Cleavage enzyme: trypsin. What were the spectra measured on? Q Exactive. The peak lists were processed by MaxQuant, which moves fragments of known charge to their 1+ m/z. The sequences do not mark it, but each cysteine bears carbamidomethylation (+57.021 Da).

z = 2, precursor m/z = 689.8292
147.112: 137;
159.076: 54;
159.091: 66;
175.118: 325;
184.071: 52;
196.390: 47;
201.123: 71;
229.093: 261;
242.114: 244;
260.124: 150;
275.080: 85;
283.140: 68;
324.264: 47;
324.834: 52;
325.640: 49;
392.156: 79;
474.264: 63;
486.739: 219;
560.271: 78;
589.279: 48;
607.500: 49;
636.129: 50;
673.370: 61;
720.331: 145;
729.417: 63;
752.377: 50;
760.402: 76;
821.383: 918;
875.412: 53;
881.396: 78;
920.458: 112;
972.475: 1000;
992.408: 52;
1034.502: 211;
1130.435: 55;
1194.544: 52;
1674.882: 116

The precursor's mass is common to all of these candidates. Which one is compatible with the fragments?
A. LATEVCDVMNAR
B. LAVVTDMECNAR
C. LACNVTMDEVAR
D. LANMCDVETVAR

C

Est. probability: 0.99
Peak annotations: y1 175.12; y4 474.26; y6 720.33; y7 821.38; y8 920.46; y9 1034.50; y10 1194.54